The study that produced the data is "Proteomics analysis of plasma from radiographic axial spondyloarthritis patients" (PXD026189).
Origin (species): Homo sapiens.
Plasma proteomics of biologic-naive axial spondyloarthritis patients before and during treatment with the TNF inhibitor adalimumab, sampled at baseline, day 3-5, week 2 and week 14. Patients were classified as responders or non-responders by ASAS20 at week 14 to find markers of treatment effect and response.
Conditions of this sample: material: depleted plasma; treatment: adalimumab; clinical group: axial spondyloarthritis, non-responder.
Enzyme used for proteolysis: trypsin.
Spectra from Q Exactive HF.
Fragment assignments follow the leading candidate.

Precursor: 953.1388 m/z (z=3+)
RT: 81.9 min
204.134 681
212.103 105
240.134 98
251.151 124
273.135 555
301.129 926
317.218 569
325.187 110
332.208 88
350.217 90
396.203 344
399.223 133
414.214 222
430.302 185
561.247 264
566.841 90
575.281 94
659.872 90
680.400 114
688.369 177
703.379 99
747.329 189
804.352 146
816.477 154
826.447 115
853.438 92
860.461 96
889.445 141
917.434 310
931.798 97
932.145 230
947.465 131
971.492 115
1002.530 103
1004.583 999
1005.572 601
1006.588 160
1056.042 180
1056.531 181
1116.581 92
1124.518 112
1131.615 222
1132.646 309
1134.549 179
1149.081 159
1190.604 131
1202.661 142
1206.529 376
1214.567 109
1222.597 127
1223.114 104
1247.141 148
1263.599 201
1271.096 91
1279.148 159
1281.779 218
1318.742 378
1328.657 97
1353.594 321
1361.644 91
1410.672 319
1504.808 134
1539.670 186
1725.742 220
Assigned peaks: 204.134 y2 | 212.103 PN internal | 273.135 a2 | 301.129 b2 | 317.218 y3 | 325.187 PNL internal | 396.203 b3-H2O | 414.214 b3 | 430.302 y4 | 561.247 b4 | 566.841 y10^2 | 575.281 PNLSY internal | 659.872 y12^2 | 680.400 y6 | 688.369 PNLSYI internal | 747.329 b5 | 804.352 b6 | 826.447 y14^2 | 853.438 b7-CH4SO | 889.445 a7 | 917.434 b7 | 947.465 prec-NH3^3 | 1004.583 y9 | 1056.042 y19^2 | 1124.518 b19-NH3^2 | 1149.081 y20^2 | 1190.604 y21-CH4SO^2 | 1206.529 b10 | 1214.567 b20^2 | 1222.597 y21^2 | 1247.141 y22-CH4SO^2 | 1271.096 b21^2 | 1279.148 y22^2 | 1318.742 y12 | 1353.594 b11 | 1504.808 y13 | 1539.670 b12 | 1725.742 b14
Peptide call: HYLM[+15.9949]WGLSSDFWGEKPNLSYIIGK
Certainty: secure, 99%
Mods: oxidation on M4 | Formula: C135H193N31O36S | Calculated monoisotopic mass: 2856.3945 Da | Precursor mass error: +0.0 ppm | Intensity explained: 69% | From protein: Complement C3 (C3, P01024) | Protein positions: 1601-1624 | Organism: Homo sapiens